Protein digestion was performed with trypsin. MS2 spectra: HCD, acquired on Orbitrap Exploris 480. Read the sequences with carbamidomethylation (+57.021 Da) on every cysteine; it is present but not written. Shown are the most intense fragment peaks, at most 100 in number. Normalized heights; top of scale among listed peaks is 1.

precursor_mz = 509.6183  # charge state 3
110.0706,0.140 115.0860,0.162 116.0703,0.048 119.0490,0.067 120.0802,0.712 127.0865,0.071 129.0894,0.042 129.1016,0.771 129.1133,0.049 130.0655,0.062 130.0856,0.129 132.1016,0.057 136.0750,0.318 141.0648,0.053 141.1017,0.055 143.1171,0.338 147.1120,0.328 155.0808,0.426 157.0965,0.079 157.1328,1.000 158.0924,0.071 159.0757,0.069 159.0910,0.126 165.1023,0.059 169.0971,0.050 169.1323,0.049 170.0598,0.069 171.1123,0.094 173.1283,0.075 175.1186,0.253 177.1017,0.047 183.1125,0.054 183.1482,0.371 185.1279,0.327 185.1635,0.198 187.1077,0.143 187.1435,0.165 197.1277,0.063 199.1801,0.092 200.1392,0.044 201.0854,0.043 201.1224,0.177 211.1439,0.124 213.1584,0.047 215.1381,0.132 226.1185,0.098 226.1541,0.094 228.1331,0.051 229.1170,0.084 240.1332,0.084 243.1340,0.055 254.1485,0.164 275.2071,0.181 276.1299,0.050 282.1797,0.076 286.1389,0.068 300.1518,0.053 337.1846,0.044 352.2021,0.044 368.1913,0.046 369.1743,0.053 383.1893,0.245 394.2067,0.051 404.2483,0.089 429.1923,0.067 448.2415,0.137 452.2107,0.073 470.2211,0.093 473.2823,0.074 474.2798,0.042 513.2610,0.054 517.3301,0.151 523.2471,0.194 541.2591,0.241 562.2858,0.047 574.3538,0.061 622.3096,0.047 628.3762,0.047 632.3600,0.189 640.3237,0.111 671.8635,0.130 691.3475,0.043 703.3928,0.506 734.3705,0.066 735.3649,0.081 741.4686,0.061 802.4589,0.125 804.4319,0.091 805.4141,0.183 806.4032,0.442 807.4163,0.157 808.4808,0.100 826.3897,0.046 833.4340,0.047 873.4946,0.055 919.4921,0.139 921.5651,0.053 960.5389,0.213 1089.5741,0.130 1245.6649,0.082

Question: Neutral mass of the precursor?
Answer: It is 1525.833 Da, since (m/z − 1.00728) × 3 gives that value.

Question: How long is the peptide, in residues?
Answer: Residues: 15.

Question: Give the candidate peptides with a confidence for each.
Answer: ALPGVESAVADLEKK (confidence 99%)

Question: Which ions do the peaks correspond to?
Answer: 157.1328 = a(2) | 129.1016 = y(1)-18 | 703.3928 = y(6) | 147.1120 = y(1) | 185.1279 = b(2) | 383.1893 = PGVE internal | 541.2591 = PGVESA internal | 960.5389 = y(9) | 632.3600 = y(5) | 275.2071 = y(2) | 254.1485 = PGV internal | 517.3301 = y(4) | 448.2415 = y(13)^3+ | 1089.5741 = y(10) | 671.8635 = y(13)^2+ | 130.0856 = y(1)-17 | 802.4589 = y(7) | 470.2211 = PGVES internal | 404.2483 = y(3) | 1245.6649 = y(12) | 282.1797 = b(3) | 286.1389 = GVE internal | 873.4946 = y(8) | 300.1518 = ADL internal | 352.2021 = y(6)^2+